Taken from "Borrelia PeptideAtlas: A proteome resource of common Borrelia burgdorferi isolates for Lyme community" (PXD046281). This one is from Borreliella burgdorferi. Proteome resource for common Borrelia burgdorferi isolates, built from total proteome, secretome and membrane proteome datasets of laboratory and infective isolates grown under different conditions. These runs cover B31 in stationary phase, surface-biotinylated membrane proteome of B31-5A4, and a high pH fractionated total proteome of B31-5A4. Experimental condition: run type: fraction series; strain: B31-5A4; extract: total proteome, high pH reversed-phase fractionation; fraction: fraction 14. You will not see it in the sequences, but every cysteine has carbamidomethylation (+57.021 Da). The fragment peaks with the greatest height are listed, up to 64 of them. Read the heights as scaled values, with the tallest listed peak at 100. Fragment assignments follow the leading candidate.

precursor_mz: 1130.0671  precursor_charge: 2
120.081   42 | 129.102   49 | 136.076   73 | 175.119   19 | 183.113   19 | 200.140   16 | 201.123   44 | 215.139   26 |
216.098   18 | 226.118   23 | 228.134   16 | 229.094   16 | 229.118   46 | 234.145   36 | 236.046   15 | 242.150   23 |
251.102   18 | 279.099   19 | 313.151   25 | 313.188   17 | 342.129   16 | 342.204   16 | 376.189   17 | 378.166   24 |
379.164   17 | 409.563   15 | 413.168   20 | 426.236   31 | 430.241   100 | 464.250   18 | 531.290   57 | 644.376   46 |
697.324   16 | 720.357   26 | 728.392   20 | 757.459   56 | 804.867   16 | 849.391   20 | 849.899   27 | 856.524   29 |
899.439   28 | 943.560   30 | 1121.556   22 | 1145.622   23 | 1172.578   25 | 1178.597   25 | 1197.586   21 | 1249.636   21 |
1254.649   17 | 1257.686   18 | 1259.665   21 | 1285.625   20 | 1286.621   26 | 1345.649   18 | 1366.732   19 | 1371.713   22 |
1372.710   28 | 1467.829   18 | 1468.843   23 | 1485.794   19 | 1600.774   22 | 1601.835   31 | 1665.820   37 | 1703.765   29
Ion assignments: nothing assigned
Putative peptide: unassigned